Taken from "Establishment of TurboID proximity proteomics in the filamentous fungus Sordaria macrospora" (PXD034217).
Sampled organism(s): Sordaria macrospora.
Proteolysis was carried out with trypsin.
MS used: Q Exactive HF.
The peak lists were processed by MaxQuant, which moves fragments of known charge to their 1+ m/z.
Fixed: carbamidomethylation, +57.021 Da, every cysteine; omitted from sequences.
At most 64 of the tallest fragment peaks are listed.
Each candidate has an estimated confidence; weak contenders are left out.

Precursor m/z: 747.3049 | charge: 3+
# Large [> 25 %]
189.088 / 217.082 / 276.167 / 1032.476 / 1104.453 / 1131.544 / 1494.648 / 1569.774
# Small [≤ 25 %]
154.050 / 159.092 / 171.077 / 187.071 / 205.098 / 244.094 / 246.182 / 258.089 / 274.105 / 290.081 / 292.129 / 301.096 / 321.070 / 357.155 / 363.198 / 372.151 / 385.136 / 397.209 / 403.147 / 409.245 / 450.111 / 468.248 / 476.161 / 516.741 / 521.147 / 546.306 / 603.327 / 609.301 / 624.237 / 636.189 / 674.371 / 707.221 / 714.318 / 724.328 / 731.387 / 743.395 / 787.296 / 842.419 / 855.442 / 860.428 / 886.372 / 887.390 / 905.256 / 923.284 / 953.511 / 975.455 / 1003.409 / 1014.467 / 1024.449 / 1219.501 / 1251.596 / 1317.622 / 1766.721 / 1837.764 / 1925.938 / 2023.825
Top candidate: SEGEACCEWVGDEGAGHYVK
Match confidence: 0.99
Calculated mass: 2238.8946 Da
Bonds covered: 14 of 19
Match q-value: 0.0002
Organism: Sordaria macrospora
Measured neutral mass: 2238.893 Da
Residues the ladder does not order: S1-E2, C6-E8, G14-A15, V19-K20
Assigned peaks:
1032.476  y10
1131.544  y11
189.088  a2
217.082  b2
159.092  imm W
731.387  y7
860.428  y8
1317.622  y12
603.327  y5
975.455  y9
450.111  internal CCE
290.081  internal CE
842.419  y8-18
274.105  b3
1003.409  y18-18^2
187.071  internal EG
2023.825  y18
1837.764  y16
409.245  y3
476.161  internal CEW
923.284  b8
1766.721  y15
546.306  y4
521.147  internal EACC
516.741  y10^2
636.189  internal CCEW
321.070  internal CC
246.182  y2
385.136  b4-18
403.147  b4
1014.467  y10-18